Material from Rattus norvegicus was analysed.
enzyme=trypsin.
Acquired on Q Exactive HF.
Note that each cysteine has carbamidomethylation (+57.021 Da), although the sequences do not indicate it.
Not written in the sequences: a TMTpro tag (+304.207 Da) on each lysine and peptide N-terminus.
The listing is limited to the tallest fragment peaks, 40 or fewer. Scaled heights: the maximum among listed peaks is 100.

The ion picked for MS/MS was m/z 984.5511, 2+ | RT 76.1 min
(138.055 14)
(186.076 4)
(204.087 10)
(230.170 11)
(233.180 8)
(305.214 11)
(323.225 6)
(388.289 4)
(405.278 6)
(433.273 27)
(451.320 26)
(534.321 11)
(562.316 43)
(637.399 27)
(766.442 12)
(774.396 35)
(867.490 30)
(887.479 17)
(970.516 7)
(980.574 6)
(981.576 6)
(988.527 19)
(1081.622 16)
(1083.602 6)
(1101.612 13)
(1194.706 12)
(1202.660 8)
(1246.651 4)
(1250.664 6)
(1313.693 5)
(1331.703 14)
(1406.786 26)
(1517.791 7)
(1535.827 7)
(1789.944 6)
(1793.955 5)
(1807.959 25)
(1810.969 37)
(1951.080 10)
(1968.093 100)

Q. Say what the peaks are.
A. y(1) +K 451.320, y(2) +W 637.399, y(3) +E 766.442, y(4) +T 867.490, y(5) +I 980.574, y(6) +T 1081.622, y(7) +I 1194.706, y(9) +PD 1406.786, y(10) +E 1535.827, b(1) +Q 433.273, b(2) +E 562.316, b(4) +PD 774.396, b(5) +I 887.479, b(6) +T 988.527, b(7) +I 1101.612, b(8) +T 1202.660, b(9) +E 1331.703, b(10) +W 1517.791, b(6)-H2O 970.516, b(7)-H2O 1083.602, b(9)-H2O 1313.693, a(1) 405.278, a(2) 534.321, precursor 1968.093, whole tag 305.214, y(5) 13C 981.576

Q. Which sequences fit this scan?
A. QEPDITITEWK, firm

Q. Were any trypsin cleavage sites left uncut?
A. Missed cleavages: none.

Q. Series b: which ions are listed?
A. b1, b2, b4, b5, b6, b7, b8, b9 and b10.

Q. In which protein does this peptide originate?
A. Phosphorylase b kinase regulatory subunit (Phkb, Q5RKH5), residues 710 to 720.

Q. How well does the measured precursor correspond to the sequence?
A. That is an error of +0.8 ppm, since the calculated m/z is 984.5503.